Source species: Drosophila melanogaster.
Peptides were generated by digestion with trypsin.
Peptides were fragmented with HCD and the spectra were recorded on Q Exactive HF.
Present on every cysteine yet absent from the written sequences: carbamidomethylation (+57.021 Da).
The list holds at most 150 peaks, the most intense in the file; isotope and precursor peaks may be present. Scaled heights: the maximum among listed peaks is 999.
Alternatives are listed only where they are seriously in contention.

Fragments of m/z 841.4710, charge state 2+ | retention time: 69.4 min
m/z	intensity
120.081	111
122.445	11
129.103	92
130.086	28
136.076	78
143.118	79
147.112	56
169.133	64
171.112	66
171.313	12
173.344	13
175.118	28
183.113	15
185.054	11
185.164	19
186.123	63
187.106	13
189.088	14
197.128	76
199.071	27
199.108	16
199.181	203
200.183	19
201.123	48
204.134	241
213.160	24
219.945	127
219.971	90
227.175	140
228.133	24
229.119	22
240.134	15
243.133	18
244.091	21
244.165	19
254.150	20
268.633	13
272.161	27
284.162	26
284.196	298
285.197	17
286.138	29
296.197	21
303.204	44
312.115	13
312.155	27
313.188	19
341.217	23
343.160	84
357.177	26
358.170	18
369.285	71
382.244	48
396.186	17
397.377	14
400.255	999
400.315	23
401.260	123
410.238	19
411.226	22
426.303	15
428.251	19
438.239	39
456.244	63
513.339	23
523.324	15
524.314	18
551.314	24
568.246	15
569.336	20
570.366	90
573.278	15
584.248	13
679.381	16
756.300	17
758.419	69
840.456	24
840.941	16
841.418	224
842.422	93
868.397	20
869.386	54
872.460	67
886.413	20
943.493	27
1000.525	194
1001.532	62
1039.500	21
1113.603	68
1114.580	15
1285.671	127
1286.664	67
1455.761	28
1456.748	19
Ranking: {"ILGLGDLGANGMGIPVGK": "confident"}
PTMs: none; Chemical formula: C74H128N20O22S; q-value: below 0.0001; Precursor neutral mass: 1680.927 Da
Matched peaks:
y1-H2O 129.103
y1-NH3 130.086
internal-LG-CO 143.118
y1 147.112
internal-PV-CO 169.133
internal-LG 171.112
y2-H2O 186.123
y2-NH3 187.106
internal-PV 197.128
a2 199.181
a2 isotope 200.183
internal-DL-CO 201.123
y2 204.134
b2 227.175
internal-GLG 228.133
internal-DL 229.119
internal-PVG 254.150
b3 284.196
b3 isotope 285.197
internal-LGD 286.138
y3 303.204
internal-LGLG 341.217
internal-GLGD 343.160
internal-DLGA 357.177
y4-H2O 382.244
y4 400.255
y4 isotope 401.260
y5 513.339
b6-H2O 551.314
b6 569.336
y6 570.366
y8 758.419
y9 872.460
y10 943.493
y11 1000.525
y11 isotope 1001.532
y12 1113.603
y14 1285.671
y14 isotope 1286.664
y16 1455.761